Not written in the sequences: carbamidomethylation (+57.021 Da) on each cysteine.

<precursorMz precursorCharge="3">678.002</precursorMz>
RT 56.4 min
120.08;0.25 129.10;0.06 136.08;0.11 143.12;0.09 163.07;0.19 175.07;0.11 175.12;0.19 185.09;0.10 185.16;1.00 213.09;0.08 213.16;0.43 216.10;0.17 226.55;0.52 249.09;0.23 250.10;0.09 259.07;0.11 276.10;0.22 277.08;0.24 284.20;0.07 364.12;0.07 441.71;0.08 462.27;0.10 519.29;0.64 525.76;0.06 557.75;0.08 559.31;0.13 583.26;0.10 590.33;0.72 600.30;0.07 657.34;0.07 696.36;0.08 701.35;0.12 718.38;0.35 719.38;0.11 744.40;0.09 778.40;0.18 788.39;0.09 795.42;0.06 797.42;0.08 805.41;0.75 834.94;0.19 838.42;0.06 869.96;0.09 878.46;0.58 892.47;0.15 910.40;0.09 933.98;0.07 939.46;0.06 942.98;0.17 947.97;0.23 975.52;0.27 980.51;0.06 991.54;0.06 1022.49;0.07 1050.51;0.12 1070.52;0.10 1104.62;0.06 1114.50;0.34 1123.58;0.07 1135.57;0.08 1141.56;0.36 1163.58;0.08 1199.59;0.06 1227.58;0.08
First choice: M[+15.9949]ESINRYFGISQAGSTVR
Conf.: confident, 99%
Not ruled out: -
PTMs: oxidation on M1
Formula: C86H138N26O29S
Calculated monoisotopic mass: 2030.9844 Da
Intensity explained: 55%
Cleavages seen: 13 of 17
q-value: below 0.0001
Protein's organism: Fervidobacterium pennivorans
Neutral mass: 2030.984 Da
Identified fragments: Imm-F = 120.08, Imm-Y = 136.08, y(1) = 175.12, b(2)-CH4SO = 213.09, internal SQ = 216.10, a(2) = 249.09, b(2)-H2O = 259.07, b(2) = 277.08, b(3) = 364.12, y(4) = 462.27, y(5) = 519.29, b(9)++ = 557.75, y(6) = 590.33, y(7)-NH3 = 701.35, y(7) = 718.38, y(14)++ = 778.40, y(8)-NH3 = 788.39, y(8) = 805.41, y(15)++ = 834.94, y(16)++ = 878.46, b(7) = 910.40, y(17)-H2O++ = 933.98, y(17)++ = 942.98, y(10) = 975.52, b(9)-CH4SO = 1050.51, b(9) = 1114.50, b(10)-CH4SO = 1163.58, a(10) = 1199.59, b(10) = 1227.58

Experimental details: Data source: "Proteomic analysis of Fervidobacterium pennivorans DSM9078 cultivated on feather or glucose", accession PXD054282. The sample material stems from Fervidobacterium pennivorans DSM 9078. The sample: strain: DSM 9078; genome: CP003260. Digestion of the proteins employed trypsin. Acquired on Orbitrap Exploris 480.